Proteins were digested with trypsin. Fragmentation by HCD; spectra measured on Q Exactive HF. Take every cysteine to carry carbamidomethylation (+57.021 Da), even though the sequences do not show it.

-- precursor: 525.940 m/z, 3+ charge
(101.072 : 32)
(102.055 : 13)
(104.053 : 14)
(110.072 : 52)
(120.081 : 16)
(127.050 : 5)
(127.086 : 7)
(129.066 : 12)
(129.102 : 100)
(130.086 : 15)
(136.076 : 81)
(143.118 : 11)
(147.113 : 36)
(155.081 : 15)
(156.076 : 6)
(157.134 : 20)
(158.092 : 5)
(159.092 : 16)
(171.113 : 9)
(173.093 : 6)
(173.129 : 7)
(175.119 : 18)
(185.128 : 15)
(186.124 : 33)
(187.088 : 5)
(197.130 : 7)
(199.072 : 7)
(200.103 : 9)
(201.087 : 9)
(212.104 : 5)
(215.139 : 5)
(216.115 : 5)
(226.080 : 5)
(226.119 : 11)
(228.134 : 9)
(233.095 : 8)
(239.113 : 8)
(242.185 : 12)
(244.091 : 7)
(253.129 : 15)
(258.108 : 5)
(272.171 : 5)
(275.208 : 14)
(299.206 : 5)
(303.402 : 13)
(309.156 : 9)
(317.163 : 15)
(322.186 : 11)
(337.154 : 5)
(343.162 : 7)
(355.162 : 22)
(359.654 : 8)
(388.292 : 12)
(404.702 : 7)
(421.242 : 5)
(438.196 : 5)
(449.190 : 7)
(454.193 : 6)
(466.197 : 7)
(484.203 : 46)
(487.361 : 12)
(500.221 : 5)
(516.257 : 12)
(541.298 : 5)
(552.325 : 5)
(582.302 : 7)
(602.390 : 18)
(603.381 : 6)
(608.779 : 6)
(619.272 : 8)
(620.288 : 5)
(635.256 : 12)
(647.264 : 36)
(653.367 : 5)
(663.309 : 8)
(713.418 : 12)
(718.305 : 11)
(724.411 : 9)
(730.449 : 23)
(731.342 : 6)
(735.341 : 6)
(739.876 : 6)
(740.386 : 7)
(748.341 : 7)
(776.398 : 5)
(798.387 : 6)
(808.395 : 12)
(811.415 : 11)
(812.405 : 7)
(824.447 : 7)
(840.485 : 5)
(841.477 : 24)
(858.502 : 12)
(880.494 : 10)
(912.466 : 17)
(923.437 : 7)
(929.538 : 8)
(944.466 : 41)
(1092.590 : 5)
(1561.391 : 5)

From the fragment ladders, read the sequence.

Precursor (3+) at m/z 525.940: neutral mass 1574.798 Da.

y ladder from the C-terminus, baseline water + proton = 19.018:
y1 147.113: +128.095 = K
y2 275.208: +128.095 = K
y3 388.292: +113.084 = L/I
y4 487.361: +99.069 = V
y5 602.390: +115.029 = D
y6 730.449: +128.059 = Q
y7 858.502: +128.053 = Q
y8 929.538: +71.036 = A
y9 1092.590: +163.052 = Y
End of the y ladder to MH+: 483.22 = an unread stretch

b ions: N-terminus first, starting mass one proton (1.007):
b2 155.081: +154.074 = perhaps G + P (order unknown)
b3 226.119: +71.038 = A
b4 355.162: +129.043 = E
b5 484.203: +129.041 = E
b6 647.264: +163.061 = Y
b7 718.305: +71.041 = A

These steps get as far as [gap 154.074]AEEYAQQDVLKK, leaving the gaps open. Mass does not tell L from I, so L stands for either.

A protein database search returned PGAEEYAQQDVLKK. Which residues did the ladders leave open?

Gap 154.074 -> PG (154.074)
The whole peptide comes to 1574.794 Da, against 1574.798 measured.

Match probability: 0.99
Fragment matches:
| m/z | ion |
|---|---|
| 147.113 | y1 |
| 275.208 | y2 |
| 388.292 | y3 |
| 487.361 | y4 |
| 602.390 | y5 |
| 730.449 | y6 |
| 858.502 | y7 |
| 929.538 | y8 |
| 1092.590 | y9 |
| 739.876 | y13²⁺ |
| 155.081 | b2 |
| 226.119 | b3 |
| 355.162 | b4 |
| 484.203 | b5 |
| 647.264 | b6 |
| 718.305 | b7 |
| 129.102 | y1-H2O |
| 130.086 | y1-NH3 |
| 713.418 | y6-NH3 |
| 840.485 | y7-H2O |
| 841.477 | y7-NH3 |
| 421.242 | y7-NH3²⁺ |
| 337.154 | b4-H2O |
| 466.197 | b5-H2O |
| 127.086 | a2 |
| 619.272 | a6 |
| 258.108 | internal GAE |
| 343.162 | internal QDV |
| 101.072 | imm(Q) |
| 102.055 | imm(E) |
| 136.076 | imm(Y) |